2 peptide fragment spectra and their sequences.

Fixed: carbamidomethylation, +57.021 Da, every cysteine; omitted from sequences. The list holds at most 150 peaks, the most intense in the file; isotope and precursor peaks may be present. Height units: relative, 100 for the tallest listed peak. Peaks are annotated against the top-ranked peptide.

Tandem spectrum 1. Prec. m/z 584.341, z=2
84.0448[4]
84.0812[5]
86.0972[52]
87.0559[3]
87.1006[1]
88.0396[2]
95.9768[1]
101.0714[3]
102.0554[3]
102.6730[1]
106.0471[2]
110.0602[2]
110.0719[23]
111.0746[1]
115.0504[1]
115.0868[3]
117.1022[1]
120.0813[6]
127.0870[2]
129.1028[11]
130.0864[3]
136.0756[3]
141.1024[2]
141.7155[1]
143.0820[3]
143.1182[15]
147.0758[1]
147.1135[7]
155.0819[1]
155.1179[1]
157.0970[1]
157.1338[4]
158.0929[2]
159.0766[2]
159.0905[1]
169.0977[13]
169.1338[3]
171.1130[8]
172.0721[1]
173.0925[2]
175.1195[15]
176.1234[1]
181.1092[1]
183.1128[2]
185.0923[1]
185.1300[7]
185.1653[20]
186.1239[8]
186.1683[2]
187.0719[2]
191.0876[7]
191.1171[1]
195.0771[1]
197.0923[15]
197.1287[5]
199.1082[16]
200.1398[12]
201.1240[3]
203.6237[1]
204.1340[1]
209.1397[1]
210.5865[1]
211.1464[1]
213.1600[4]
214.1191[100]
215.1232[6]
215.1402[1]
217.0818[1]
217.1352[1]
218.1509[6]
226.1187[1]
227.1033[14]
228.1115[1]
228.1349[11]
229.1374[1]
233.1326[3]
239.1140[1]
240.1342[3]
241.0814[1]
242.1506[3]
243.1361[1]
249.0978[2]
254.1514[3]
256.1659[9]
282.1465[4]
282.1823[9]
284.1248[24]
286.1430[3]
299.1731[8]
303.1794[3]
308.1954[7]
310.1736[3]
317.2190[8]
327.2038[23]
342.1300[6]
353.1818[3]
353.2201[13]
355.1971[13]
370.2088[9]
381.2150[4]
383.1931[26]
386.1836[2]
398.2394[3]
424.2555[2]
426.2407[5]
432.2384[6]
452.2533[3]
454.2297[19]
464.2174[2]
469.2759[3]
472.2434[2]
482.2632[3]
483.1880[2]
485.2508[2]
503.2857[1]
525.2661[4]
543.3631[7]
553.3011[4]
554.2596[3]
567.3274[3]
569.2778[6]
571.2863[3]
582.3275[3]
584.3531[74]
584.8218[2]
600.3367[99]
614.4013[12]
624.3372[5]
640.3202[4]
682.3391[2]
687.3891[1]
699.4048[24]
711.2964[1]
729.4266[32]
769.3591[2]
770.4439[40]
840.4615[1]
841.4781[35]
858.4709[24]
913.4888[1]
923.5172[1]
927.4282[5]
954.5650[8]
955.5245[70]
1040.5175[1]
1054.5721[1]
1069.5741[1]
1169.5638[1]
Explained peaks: K-NH3 immonium 84.0812; L/I immonium 86.0972; N immonium 87.0559; L/I immonium 13C 87.1006; D immonium 88.0396; int(AA-CO) 115.0868; y1-H2O 129.1028; y1-NH3 130.0864; int(PA-CO) 141.1024; int(AA) 143.0820; int(AV-CO) 143.1182; y1 147.1135; int(LA-CO) 157.1338; int(AD-CO) 159.0766; int(PA) 169.0977; int(VP-CO) 169.1338; int(AV) 171.1130; int(LA) 185.1300; a2 186.1239; int(AD) 187.0719; b2-NH3 197.0923; int(VP) 197.1287; y2-H2O 200.1398; y2-NH3 201.1240; b2 214.1191; b2 13C 215.1232; y2 218.1509; int(NL) 228.1349; int(NL) 13C 229.1374; int(AAV) 242.1506; int(LAA) 256.1659; int(PAD) 284.1248; int(ADV) 286.1430; int(NLA) 299.1731; b3-NH3 310.1736; y3 317.2190; b3 327.2038; int(NLAA) 370.2088; b4-NH3 381.2150; int(VPAD) 383.1931; b4 398.2394; b5-NH3 452.2533; int(PADVA) 454.2297; b5 469.2759; y5 503.2857; y6-H2O 582.3275; y6 600.3367; y7 699.4048; y8 770.4439; y9 841.4781; y10 954.5650
Call: VNLAAVPADVAK, 99%

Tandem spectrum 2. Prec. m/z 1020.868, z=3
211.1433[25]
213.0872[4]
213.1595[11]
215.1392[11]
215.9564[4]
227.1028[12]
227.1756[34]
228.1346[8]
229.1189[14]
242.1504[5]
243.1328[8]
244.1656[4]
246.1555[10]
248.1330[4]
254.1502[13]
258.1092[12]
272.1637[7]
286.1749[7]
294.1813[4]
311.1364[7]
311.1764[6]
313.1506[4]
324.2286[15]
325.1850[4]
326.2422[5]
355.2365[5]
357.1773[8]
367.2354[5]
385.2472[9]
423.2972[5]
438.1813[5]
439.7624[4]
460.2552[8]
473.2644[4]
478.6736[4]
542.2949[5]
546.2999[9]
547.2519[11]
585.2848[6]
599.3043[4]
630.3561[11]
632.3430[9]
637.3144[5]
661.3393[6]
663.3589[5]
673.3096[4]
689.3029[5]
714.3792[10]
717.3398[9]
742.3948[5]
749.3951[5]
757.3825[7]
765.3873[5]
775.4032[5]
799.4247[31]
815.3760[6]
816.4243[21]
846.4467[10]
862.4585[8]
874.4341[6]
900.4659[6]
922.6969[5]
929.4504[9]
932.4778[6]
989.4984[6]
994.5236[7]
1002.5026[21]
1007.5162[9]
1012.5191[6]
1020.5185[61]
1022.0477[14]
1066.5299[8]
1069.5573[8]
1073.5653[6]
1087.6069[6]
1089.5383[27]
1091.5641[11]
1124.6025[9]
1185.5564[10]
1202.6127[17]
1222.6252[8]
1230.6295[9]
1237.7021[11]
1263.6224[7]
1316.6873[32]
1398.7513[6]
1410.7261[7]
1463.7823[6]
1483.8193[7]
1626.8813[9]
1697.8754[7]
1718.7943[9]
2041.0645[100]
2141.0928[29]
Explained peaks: b2 215.1392; y2 246.1555; int(ADA) 258.1092; b3 286.1749; int(QSP) 313.1506; int(QLI) 355.2365; b4-H2O 367.2354; b4 385.2472; y5 547.2519; y8 816.4243; y9 1002.5026; y10 1089.5383; y11 1202.6127; b19-H2O 2041.0645
Call: TLAVIYDQSPSVLTEQLISWGVLDADAR, 90%

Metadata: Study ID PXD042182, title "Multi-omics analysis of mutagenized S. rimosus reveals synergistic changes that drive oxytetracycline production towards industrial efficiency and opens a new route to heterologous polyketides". Species of origin: Streptomyces rimosus subsp. rimosus. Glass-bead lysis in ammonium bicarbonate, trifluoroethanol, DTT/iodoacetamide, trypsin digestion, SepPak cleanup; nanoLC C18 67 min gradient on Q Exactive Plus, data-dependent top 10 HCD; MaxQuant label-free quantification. Cleaved with trypsin. Charge deconvolution was applied to those fragments whose charge was readable.